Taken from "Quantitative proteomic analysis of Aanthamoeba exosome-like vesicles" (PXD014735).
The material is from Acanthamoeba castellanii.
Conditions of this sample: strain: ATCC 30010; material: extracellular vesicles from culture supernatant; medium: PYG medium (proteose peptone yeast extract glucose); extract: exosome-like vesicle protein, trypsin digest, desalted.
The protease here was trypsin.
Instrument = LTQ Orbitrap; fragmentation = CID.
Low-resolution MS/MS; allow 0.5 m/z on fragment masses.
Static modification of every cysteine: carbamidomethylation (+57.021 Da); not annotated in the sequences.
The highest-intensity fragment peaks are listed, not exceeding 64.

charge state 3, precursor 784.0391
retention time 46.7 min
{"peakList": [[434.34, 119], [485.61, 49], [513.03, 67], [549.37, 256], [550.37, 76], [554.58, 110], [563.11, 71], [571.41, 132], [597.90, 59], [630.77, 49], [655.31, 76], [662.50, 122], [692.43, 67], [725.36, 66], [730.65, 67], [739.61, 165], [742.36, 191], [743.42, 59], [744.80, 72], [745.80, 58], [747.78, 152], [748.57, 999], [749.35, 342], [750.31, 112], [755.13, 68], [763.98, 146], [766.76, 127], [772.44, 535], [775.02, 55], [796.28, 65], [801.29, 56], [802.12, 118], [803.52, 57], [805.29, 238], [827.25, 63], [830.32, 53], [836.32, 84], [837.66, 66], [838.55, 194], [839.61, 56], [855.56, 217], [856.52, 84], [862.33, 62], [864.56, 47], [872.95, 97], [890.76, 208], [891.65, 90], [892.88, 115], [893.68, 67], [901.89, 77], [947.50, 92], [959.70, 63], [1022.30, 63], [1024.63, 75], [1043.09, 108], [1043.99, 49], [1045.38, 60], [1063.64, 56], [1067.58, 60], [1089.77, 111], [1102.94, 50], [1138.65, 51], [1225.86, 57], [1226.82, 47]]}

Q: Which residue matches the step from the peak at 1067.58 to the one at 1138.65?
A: The spacing of 71.07 matches alanine (A), whose residue mass is 71.04.

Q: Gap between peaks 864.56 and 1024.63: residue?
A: The residue mass of cysteine (C) with carbamidomethylation is 160.03, which matches the gap of 160.07.

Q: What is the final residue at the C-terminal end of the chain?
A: Arginine, written R.

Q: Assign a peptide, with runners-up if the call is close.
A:
#1 SLEQLGNLPDASTCTTLDCVR, 0.99

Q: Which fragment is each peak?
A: {"748.57": "y13²⁺", "549.37": "y4", "805.29": "y14²⁺", "855.56": "b8", "890.76": "y16²⁺", "838.55": "b8-NH3", "742.36": "b7", "739.61": "y13-H2O²⁺", "571.41": "b5", "662.50": "y5", "434.34": "y3", "856.52": "b8 13C", "550.37": "y4 13C", "1024.63": "y8", "1067.58": "b10", "743.42": "b7 13C", "839.61": "b8-NH3 13C", "1138.65": "b11", "864.56": "y7"}

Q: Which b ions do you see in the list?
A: b5, b7, b8, b10 and b11.